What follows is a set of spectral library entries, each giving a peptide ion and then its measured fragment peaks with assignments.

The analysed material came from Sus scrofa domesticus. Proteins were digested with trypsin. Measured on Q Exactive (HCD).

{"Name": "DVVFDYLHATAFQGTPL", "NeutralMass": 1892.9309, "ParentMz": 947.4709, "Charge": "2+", "peak_list": [[1379.666, 0.035, "b12"], [1364.665, 0.035], [1247.587, 0.037], [1232.589, 0.043, "b11"], [1214.582, 0.043, "b11-18"], [1161.554, 0.051, "b10"], [1143.547, 0.031, "b10-18"], [1060.506, 0.079, "b9"], [989.470, 0.076, "b8"], [961.465, 0.029], [919.427, 0.024], [908.445, 0.025], [852.408, 0.035, "b7"], [779.407, 0.027], [739.326, 0.041, "b6"], [665.361, 0.028], [576.263, 0.026, "b5"], [530.259, 0.028], [502.266, 0.048], [417.175, 0.029], [404.249, 0.026], [389.181, 0.060], [369.212, 0.030, "y4-18"], [362.169, 0.028, "int. VFD"], [330.201, 0.025, "y3"], [314.170, 0.074, "b3"], [291.165, 0.037], [287.134, 0.025, "int. QGT"], [276.133, 0.029, "int. FQ"], [270.107, 0.121], [261.159, 0.025], [233.164, 0.026], [229.154, 1.000, "y2"], [228.134, 0.022], [215.102, 0.158, "b2"], [213.086, 0.035], [209.104, 0.022, "int. HA"], [187.107, 0.113, "a2"], [183.149, 0.022], [136.075, 0.025, "imm(Y)"]]}
Posterior probability: 99%